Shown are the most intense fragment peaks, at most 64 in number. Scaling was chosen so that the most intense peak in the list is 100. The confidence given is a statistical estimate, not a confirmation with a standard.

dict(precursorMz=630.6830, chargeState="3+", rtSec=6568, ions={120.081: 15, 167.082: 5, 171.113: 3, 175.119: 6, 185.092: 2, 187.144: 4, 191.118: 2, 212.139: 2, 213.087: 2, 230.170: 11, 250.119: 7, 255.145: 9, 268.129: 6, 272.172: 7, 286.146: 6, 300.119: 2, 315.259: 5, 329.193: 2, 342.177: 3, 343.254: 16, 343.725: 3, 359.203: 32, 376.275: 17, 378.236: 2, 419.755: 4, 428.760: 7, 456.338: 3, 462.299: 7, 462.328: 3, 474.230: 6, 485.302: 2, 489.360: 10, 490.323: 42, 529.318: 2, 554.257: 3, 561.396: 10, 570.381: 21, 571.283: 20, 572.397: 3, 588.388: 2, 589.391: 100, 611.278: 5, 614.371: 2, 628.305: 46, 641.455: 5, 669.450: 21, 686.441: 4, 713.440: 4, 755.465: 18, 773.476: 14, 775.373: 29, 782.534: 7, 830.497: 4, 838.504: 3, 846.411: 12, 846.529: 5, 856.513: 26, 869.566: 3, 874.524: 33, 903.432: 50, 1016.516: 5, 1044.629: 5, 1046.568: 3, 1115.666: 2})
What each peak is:
175.119: y1+
272.172: y2+
359.203: y3+
474.230: y4+
571.283: y5+
286.146: y5++
628.305: y6+
775.373: y7+
846.411: y8+
903.432: y9+
1016.516: y10+
343.254: b1+
490.323: b2+
589.391: b3+
686.441: b4+
773.476: b5+
874.524: b6+
1044.629: b8+
1115.666: b9+
255.145: y2-NH3+
342.177: y3-NH3+
554.257: y5-NH3+
611.278: y6-NH3+
755.465: b5-H2O+
856.513: b6-H2O+
315.259: a1+
462.328: a2+
561.396: a3+
846.529: a6+
167.082: int PS-H2O
171.113: int IG
185.092: int PS
213.087: int PD
300.119: int PDS
120.081: Imm-F
230.170: whole tag
Putative peptide: [TMT6plex]-IFVPSTIGAFGPDSPR (prob. 99%)
Modifications: a TMT 6/10/11-plex tag on the N-terminus
Chemical formula: C85[13C]4H137N20[15N]O24
Mass error: +1.2 ppm
Protein match: L-threonine 3-dehydrogenase, mitochondrial (Tdh, Q9VPE8)
Protein positions: 155-170
Neutral mass: 1889.027 Da
Looks chimeric with: [TMT6plex]-LLNVISSGENM[Oxidation]LK[TMT6plex] (3+, m/z 631.37): y1+ 376.275, b2+ 456.338, y2+ 489.360, b3+ 570.381, b4+ 669.450, b5+ 782.534, b6+ 869.566

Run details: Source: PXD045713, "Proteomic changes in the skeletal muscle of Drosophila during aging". The sample originates from Drosophila melanogaster. The sample: run type: fraction series; strain: w1118; material: thorax (skeletal muscle), male; mixed conditions: age 1 week and 8 weeks; fraction: 14. Proteolysis: trypsin. Precursors were fragmented using HCD; instrument: Orbitrap Fusion.